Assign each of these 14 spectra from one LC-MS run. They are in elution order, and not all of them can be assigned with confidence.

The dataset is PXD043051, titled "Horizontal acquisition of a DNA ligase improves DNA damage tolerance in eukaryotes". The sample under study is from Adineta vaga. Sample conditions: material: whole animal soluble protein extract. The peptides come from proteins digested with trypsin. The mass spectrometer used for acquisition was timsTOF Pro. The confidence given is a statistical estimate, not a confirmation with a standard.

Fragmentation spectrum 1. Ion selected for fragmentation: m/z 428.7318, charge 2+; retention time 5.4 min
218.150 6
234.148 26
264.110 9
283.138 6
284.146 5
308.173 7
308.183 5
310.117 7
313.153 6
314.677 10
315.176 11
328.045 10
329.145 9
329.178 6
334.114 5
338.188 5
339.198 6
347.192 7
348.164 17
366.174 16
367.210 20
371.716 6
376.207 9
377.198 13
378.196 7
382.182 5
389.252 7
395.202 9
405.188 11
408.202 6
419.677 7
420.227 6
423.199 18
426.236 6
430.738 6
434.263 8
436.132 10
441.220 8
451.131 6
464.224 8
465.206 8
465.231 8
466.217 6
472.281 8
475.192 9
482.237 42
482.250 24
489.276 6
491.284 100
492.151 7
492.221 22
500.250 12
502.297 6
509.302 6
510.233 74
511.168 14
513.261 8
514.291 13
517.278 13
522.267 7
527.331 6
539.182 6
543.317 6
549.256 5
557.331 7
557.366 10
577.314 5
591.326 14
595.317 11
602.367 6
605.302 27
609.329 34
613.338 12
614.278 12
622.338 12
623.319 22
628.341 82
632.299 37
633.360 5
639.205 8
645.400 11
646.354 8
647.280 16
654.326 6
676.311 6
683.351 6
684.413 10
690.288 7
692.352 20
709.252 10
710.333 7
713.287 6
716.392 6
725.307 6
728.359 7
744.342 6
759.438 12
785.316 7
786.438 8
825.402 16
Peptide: DLHGSISK 99%
Calculated mass: 855.4450 Da; Matched intensity: 39%; Observed mass: 855.449 Da; Order taken from the database: D1-L2, S7-K8
Interpreted peaks: 491.284 [y5]; 628.341 [y6]; 510.233 [b5]; 482.237 [a5]; 605.302 [b6-H2O]; 234.148 [y2]; 492.221 [b5-H2O]; 623.319 [b6]; 423.199 [b4]; 348.164 [b3-H2O]; 366.174 [b3]; 405.188 [b4-H2O]; 314.677 [y6^2]; 395.202 [a4]; 434.263 [y4]; 308.173 [int LHG]; 338.188 [a3]

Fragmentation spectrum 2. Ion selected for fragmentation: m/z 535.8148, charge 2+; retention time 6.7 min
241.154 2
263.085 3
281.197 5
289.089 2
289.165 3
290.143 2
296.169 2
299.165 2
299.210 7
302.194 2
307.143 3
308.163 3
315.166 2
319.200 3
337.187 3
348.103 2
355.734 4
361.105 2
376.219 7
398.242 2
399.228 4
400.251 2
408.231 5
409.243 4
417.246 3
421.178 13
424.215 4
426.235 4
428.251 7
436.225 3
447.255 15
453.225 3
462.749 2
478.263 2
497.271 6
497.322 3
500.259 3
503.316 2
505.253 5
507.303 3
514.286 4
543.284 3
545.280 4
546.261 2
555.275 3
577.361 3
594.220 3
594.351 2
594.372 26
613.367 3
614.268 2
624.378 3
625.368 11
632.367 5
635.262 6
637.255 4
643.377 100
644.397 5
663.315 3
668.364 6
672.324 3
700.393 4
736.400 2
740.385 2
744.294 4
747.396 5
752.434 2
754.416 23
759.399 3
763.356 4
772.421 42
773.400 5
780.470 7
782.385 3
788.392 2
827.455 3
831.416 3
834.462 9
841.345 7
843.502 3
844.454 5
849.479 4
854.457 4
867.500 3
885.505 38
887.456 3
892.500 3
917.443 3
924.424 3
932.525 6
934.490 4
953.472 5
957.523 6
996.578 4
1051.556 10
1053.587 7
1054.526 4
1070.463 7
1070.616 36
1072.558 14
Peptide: GKIEPVAGTAK 99%
Calculated mass: 1069.6132 Da; Matched intensity: 48%; Observed mass: 1069.615 Da; Order taken from the database: P5-V6, T9-K11
Interpreted peaks: 643.377 [y7]; 772.421 [y8]; 885.505 [y9]; 1070.616 [parent]; 754.416 [y8-H2O]; 447.255 [y5]; 625.368 [y7-H2O]; 299.210 [b3]; 428.251 [b4]; 376.219 [y4]; 497.271 [int PVAGTA]; 281.197 [b3-H2O]; 426.235 [int PVAGT]; 996.578 [y10-NH3]; 319.200 [y3]; 624.378 [b6]; 867.500 [y9-H2O]; 507.303 [y10^2]; 752.434 [b8]

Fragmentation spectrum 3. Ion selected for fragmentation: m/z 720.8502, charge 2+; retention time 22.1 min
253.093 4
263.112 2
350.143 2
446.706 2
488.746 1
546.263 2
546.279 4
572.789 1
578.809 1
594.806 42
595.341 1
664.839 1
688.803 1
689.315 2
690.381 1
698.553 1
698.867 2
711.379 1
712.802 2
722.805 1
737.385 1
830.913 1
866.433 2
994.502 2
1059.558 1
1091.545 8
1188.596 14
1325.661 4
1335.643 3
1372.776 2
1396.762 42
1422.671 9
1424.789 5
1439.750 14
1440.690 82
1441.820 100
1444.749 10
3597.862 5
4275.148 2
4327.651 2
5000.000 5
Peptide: DHPPQDQTFVTR 90%
Calculated mass: 1439.6793 Da; Matched intensity: 42%; Protein match: VWFA domain-containing protein (XAT740_LOCUS3749, A0A813U0B6); Observed mass: 1439.686 Da; Order taken from the database: D6-R12
Interpreted peaks: 1440.690 [parent]; 594.806 [y10^2]; 1188.596 [y10]; 1091.545 [y9]; 546.279 [y9^2]; 1325.661 [y11]; 253.093 [b2]; 350.143 [b3]; 994.502 [y8]; 866.433 [y7]; 488.746 [y8-H2O^2]

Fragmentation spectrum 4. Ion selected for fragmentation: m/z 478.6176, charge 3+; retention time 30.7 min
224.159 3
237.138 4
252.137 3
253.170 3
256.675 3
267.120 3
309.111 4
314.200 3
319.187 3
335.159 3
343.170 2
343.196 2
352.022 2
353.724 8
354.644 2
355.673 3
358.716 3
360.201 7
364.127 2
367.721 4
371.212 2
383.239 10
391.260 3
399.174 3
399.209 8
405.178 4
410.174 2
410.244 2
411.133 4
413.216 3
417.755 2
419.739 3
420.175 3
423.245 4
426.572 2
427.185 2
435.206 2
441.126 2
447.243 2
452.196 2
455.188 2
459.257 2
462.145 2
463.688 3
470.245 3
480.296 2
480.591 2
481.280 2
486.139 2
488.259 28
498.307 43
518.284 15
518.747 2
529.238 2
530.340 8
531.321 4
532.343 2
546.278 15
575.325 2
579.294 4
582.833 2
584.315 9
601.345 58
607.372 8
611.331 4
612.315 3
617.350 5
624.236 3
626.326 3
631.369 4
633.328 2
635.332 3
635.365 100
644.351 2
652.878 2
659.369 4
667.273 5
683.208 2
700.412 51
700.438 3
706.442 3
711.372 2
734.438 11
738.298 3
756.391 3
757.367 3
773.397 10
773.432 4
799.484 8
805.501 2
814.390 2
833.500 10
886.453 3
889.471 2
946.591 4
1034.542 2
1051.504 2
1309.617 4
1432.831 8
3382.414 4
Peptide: LRLDHVVIQQGR 99%
Calculated mass: 1432.8263 Da; Matched intensity: 58%; Observed mass: 1432.831 Da; Order taken from the database: L1-R2, L3-D4, Q10-R12
Interpreted peaks: 635.365 [b5]; 601.345 [y5]; 700.412 [y6]; 498.307 [b4]; 488.259 [y4]; 734.438 [b6]; 833.500 [b7]; 584.315 [y5-NH3]; 607.372 [a5]; 799.484 [y7]; 360.201 [y3]; 617.350 [b5-H2O]; 237.138 [int HV]; 367.721 [b6^2]; 946.591 [b8]; 253.170 [b2-NH3]; 706.442 [a6]; 358.716 [b6-H2O^2]; 480.296 [b4-H2O]; 343.170 [y3-NH3]; 1034.542 [y9-NH3]; 481.280 [b4-NH3]; 582.833 [y10^2]

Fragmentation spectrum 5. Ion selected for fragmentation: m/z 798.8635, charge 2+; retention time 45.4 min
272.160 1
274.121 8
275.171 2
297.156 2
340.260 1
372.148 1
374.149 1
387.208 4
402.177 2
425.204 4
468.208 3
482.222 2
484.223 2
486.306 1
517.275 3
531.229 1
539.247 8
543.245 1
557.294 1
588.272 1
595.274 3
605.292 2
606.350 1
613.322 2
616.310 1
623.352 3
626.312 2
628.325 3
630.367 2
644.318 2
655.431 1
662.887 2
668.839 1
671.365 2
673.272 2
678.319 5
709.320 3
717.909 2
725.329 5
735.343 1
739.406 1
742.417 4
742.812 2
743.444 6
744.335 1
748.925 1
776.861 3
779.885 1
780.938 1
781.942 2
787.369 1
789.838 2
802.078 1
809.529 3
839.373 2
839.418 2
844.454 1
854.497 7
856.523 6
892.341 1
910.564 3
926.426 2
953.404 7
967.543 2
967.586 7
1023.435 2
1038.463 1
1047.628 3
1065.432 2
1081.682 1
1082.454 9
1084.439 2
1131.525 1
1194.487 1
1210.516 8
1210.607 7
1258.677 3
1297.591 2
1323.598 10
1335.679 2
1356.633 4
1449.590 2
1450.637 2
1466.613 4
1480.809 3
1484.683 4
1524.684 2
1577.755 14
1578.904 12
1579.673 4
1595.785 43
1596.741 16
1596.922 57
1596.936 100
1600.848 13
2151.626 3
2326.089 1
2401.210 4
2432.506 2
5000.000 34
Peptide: LC(+57.02)LQENNWNYDK 90%
Calculated mass: 1595.7038 Da; Matched intensity: 14%; Observed mass: 1595.712 Da; Order taken from the database: L1-C2, Y10-K12
Interpreted peaks: 1323.598 [y10]; 1082.454 [y8]; 1210.516 [y9]; 539.247 [y4]; 274.121 [b2]; 953.404 [y7]; 725.329 [y5]; 1466.613 [y11-NH3]; 387.208 [b3]; 425.204 [y3]; 468.208 [y7-H2O^2]; 1065.432 [y8-NH3]; 839.373 [y6]

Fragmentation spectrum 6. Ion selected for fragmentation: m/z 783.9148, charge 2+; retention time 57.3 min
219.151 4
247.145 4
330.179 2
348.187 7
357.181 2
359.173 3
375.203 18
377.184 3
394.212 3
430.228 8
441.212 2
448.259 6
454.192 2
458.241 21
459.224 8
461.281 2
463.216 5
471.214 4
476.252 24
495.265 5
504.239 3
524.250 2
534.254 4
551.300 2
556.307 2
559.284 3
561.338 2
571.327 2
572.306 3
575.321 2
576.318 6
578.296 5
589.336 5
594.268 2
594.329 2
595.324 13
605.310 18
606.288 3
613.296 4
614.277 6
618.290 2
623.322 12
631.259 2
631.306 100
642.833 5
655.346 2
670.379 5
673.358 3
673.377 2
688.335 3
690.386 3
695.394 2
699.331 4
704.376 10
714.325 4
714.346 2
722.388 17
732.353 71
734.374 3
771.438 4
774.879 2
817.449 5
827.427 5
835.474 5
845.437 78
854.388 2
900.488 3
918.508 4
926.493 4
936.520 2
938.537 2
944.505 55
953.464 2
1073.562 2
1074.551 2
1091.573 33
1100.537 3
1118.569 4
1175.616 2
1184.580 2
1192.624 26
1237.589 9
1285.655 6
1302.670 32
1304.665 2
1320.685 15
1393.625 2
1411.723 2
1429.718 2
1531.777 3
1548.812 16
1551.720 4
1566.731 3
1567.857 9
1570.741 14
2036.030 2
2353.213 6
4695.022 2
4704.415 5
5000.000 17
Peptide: FVQTFVLTPADNSK 99%
Calculated mass: 1565.8090 Da; Matched intensity: 72%; Observed mass: 1565.815 Da; Order taken from the database: F1-V2, N12-K14
Interpreted peaks: 631.306 [y6]; 845.437 [y8]; 732.353 [y7]; 944.505 [y9]; 1091.573 [y10]; 1302.670 [y12-H2O]; 1192.624 [y11]; 476.252 [b4]; 458.241 [b4-H2O]; 375.203 [b3]; 605.310 [b5-H2O]; 722.388 [b6]; 1320.685 [y12]; 595.324 [a5]; 623.322 [b5]; 704.376 [b6-H2O]; 459.224 [b4-NH3]; 348.187 [y3]; 448.259 [a4]; 614.277 [y6-NH3]; 463.216 [y4]; 827.427 [y8-H2O]; 835.474 [b7]; 534.254 [y5]; 613.296 [y6-H2O]; 247.145 [b2]; 219.151 [a2]; 918.508 [b8-H2O]; 926.493 [y9-H2O]; 359.173 [int QTF-H2O]; 606.288 [b5-NH3]; 377.184 [int QTF]; 714.346 [y7-H2O]; 936.520 [b8]; 1074.551 [y10-NH3]; 1073.562 [y10-H2O]; 330.179 [y3-H2O]

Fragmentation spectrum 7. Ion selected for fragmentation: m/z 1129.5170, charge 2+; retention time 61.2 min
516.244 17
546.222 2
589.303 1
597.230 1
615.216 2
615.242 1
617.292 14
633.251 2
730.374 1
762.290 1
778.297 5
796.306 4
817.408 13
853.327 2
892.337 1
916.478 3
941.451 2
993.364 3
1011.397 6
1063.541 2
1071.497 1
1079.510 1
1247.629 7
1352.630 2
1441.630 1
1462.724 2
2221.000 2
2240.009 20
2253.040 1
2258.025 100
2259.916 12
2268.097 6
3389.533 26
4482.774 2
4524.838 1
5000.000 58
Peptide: SDTNQSYGGSPSFISLTPDER 90%
Calculated mass: 2257.0135 Da; Matched intensity: 49%; Observed mass: 2257.019 Da; Order taken from the database: S1-Q5, G8-I14, P18-R21
Interpreted peaks: 2258.025 [parent]; 516.244 [y4]; 617.292 [y5]; 817.408 [y7]; 778.297 [b7-H2O]; 546.222 [b5]; 1462.724 [y14]; 633.251 [b6]; 1441.630 [b14]; 615.242 [b6-H2O]; 730.374 [y6]

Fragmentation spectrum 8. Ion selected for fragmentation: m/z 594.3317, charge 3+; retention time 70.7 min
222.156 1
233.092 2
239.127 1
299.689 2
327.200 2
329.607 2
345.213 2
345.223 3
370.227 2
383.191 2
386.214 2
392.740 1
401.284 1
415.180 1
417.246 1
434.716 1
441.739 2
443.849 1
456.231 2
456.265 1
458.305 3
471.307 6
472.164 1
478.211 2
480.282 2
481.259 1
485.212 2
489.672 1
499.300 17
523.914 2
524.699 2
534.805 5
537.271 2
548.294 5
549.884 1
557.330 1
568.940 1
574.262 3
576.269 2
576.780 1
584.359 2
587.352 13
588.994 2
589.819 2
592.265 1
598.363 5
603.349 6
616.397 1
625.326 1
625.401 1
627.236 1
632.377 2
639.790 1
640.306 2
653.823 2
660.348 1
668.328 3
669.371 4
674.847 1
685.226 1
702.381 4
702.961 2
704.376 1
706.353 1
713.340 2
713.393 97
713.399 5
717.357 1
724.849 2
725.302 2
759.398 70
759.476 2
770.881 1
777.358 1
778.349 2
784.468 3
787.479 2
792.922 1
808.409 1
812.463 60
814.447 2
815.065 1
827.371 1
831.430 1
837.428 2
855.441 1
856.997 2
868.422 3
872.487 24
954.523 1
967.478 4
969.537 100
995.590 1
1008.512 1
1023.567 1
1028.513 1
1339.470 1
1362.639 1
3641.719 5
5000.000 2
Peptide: RTGAIVDVPIGDELLGR 90%
Calculated mass: 1779.9843 Da; Matched intensity: 73%; Observed mass: 1779.973 Da; Order taken from the database: R1-A4, L15-R17
Interpreted peaks: 969.537 [y9]; 713.393 [b7]; 759.398 [y7]; 812.463 [b8]; 872.487 [y8]; 499.300 [b5]; 587.352 [y5]; 471.307 [a5]; 534.805 [y10^2]; 598.363 [b6]; 702.381 [y6]; 345.223 [y3]; 784.468 [a8]; 458.305 [y4]; 383.191 [int PIGD]; 299.689 [b6^2]; 386.214 [b4]; 415.180 [int IGDE]

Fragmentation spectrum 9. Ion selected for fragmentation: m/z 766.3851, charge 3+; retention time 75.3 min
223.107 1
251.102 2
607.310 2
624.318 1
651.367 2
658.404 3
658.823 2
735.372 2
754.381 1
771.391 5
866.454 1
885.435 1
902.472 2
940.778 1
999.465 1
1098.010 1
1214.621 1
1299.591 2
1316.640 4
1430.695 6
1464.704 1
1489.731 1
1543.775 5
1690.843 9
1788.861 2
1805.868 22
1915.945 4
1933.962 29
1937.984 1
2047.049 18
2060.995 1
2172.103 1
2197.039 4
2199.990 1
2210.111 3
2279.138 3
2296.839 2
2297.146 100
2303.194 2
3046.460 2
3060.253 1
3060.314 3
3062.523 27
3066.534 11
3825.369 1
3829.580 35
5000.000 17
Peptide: SYIKDFLNGLEDEDIDVRR 99%
Calculated mass: 2296.1335 Da; Matched intensity: 61%; Observed mass: 2296.133 Da; Order taken from the database: G9-D12, E13-D14, I15-R19
Interpreted peaks: 2297.146 [parent]; 1933.962 [y16]; 1805.868 [y15]; 2047.049 [y17]; 1690.843 [y14]; 1430.695 [y12]; 1543.775 [y13]; 1316.640 [y11]; 1915.945 [y16-H2O]; 2210.111 [y18]; 658.404 [y5]; 658.823 [y11^2]; 607.310 [b5]; 902.472 [y7]; 251.102 [b2]; 754.381 [b6]; 223.107 [a2]

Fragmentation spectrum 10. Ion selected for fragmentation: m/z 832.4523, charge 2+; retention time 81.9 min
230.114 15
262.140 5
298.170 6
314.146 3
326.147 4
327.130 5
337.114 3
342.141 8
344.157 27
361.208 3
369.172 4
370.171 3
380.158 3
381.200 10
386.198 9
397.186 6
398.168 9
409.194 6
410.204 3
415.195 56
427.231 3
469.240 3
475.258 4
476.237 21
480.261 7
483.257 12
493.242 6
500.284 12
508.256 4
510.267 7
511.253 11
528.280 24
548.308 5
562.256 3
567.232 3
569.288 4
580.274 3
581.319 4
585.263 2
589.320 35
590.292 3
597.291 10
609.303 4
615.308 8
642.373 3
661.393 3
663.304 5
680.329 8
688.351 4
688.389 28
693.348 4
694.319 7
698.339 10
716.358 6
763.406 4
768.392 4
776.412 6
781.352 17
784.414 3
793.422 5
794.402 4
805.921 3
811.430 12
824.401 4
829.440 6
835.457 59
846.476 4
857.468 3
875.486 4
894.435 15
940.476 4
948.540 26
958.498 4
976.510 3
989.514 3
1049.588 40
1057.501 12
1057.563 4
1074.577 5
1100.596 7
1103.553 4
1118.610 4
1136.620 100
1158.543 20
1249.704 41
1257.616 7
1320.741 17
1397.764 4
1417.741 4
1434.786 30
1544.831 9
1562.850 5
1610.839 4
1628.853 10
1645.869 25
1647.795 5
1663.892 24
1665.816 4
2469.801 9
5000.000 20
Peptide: TQNALSTIFVLDVDK 99%
Calculated mass: 1662.8829 Da; Matched intensity: 63%; Observed mass: 1662.890 Da; Order taken from the database: D14-K15
Interpreted peaks: 1136.620 [y10]; 835.457 [y7]; 415.195 [b4]; 1249.704 [y11]; 1049.588 [y9]; 589.320 [y5]; 1434.786 [y13]; 688.389 [y6]; 344.157 [b3]; 948.540 [y8]; 528.280 [b5]; 1663.892 [parent]; 476.237 [y4]; 1320.741 [y12]; 230.114 [b2]; 811.430 [b8-H2O]; 500.284 [a5]; 511.253 [b5-NH3]; 398.168 [b4-NH3]; 1544.831 [y14-H2O]; 615.308 [b6]; 510.267 [b5-H2O]; 716.358 [b7]; 397.186 [b4-H2O]; 829.440 [b8]; 327.130 [b3-NH3]; 1562.850 [y14]; 262.140 [y2]; 1118.610 [y10-H2O]; 1057.563 [b10-H2O]; 475.258 [int FVLD]; 958.498 [b9-H2O]; 326.147 [b3-H2O]; 976.510 [b9]; 361.208 [y3]; 427.231 [int QNAL]; 314.146 [int QNA]
Likely also present: GFGFVTYLSSSMVDR [z=2] - 508.256 [b5]; 609.303 [b6]; 694.319 [y6]; 781.352 [y7]; 894.435 [y8]; 1057.501 [y9]; 1158.543 [y10]; 1257.616 [y11]

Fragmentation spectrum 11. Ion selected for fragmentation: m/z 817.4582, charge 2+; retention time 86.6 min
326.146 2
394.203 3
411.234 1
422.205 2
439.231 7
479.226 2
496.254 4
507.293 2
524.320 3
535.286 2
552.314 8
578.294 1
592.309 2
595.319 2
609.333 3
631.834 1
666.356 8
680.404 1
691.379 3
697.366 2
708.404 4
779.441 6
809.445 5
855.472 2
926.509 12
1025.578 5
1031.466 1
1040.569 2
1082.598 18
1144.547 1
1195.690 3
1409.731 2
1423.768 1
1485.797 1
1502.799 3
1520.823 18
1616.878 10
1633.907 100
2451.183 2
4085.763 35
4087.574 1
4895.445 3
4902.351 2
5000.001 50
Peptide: LPNNLGVFLGLTGYR 99%
Calculated mass: 1632.8988 Da; Matched intensity: 65%; Observed mass: 1632.902 Da; Order taken from the database: T12-R15
Interpreted peaks: 1633.907 [parent]; 1520.823 [y14]; 1082.598 [y10]; 926.509 [y8]; 666.356 [y6]; 552.314 [b5]; 439.231 [b4]; 779.441 [y7]; 1025.578 [b10]; 496.254 [y4]; 708.404 [b7]; 1195.690 [y11]; 1502.799 [y14-H2O]; 524.320 [a5]; 691.379 [b7-NH3]; 609.333 [b6]; 855.472 [b8]; 595.319 [int PNNLGV]; 592.309 [b6-NH3]; 479.226 [y4-NH3]; 326.146 [int PNN]; 535.286 [b5-NH3]; 422.205 [b4-NH3]; 680.404 [a7]; 411.234 [a4]; 1423.768 [y13]

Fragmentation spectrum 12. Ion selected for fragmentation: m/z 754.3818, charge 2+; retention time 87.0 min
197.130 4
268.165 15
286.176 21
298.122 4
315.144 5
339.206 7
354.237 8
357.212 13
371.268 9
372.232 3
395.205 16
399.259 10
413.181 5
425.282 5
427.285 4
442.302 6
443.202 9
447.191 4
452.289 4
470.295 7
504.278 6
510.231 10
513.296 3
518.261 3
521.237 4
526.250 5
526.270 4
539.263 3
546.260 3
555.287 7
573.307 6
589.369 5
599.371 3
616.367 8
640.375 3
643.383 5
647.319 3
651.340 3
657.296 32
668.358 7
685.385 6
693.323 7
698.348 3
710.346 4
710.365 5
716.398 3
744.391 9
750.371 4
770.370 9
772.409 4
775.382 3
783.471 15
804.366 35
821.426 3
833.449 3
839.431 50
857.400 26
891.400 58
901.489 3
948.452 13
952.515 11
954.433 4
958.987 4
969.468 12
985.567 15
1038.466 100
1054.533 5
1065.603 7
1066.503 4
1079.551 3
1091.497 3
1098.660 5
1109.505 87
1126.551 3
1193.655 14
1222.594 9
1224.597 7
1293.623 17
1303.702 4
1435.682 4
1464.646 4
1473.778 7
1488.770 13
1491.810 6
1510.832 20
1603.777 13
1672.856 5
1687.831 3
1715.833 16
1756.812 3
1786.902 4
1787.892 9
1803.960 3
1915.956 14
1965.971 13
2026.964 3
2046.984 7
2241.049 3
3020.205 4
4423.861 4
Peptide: LTALAFSFFDGYR 99%
Calculated mass: 1506.7507 Da; Matched intensity: 45%; Observed mass: 1506.749 Da; Order taken from the database: L1-T2, G11-R13
Interpreted peaks: 1038.466 [y8]; 1109.505 [y9]; 891.400 [y7]; 804.366 [y6]; 657.296 [y5]; 286.176 [b3]; 1293.623 [y11]; 395.205 [y3]; 268.165 [b3-H2O]; 357.212 [int TALA]; 510.231 [y4]; 399.259 [b4]; 1222.594 [y10]; 371.268 [a4]; 470.295 [b5]; 442.302 [a5]; 197.130 [b2-H2O]; 452.289 [b5-H2O]; 647.319 [y11^2]; 833.449 [b8-H2O]; 1091.497 [y9-H2O]

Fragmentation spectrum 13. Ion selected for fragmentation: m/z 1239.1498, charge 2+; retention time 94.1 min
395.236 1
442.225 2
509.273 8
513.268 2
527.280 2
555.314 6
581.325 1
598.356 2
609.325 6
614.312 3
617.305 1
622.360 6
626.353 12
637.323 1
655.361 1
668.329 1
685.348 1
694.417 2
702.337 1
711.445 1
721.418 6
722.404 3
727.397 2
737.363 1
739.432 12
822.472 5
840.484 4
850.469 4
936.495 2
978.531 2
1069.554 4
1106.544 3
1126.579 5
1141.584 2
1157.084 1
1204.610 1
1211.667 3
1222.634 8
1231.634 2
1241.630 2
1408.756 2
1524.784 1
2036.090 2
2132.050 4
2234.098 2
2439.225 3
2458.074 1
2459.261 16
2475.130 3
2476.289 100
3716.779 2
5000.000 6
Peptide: LNVDLALTNDGIPYQEVINTFK 99%
Calculated mass: 2476.2850 Da; Matched intensity: 38%; Observed mass: 2476.285 Da; Order taken from the database: L1-D4, N9-D10, I12-P13, T20-K22
Interpreted peaks: 739.432 [b7]; 626.353 [b6]; 509.273 [y4]; 1222.634 [b12-NH3]; 555.314 [b5]; 609.325 [b6-NH3]; 721.418 [y6]; 622.360 [y5]; 822.472 [b8-H2O]; 1126.579 [b11]; 850.469 [y7]; 840.484 [b8]; 1069.554 [b10]; 722.404 [b7-NH3]; 1408.756 [y12]; 442.225 [b4]; 598.356 [a6]; 978.531 [y8]; 2036.090 [y18]; 1141.584 [y9]; 711.445 [a7]; 395.236 [y3]

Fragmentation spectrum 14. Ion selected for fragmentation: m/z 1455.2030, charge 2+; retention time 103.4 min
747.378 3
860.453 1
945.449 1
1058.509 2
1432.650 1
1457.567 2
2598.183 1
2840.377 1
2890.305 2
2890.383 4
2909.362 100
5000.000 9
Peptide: LVVGGEAC(+57.02)MWGEFIDATNVISTTWPR 60%
Observed mass: 2908.391 Da
Interpreted peaks: 747.378 [y6]; 860.453 [y7]; 2598.183 [y23]